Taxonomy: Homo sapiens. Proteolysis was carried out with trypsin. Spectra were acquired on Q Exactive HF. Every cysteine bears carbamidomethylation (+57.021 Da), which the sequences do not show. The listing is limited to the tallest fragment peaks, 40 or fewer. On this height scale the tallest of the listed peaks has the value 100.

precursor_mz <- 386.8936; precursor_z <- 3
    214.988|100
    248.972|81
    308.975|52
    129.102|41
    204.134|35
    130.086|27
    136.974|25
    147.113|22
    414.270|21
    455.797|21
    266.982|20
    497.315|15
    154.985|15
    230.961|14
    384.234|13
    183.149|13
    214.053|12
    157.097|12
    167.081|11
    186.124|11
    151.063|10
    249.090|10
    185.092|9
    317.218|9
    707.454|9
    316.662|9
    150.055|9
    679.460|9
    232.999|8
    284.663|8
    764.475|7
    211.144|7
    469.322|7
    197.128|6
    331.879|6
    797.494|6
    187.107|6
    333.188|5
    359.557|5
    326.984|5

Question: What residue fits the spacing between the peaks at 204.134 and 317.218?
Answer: Difference 113.084, in line with leucine or isoleucine (L/I) (residue mass 113.084).

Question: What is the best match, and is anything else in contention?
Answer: TM(ox)LNRIPLGK (0.99)

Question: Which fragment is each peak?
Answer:
y1 147.113
y2 204.134
y3 317.218
y4 414.270
y7 797.494
y8^2+ 455.797
b2 249.090
b5^2+ 316.662
y1-18 129.102
y1-17 130.086
y2-18 186.124
y2-17 187.107
b2-64 185.092
int. LNR 384.234
int. LNRI 497.315

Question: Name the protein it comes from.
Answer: L-xylulose reductase (DCXR, Q7Z4W1), residues 199 to 208.

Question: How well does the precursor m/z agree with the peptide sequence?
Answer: That is an error of -0.1 ppm, since the calculated m/z is 386.8936.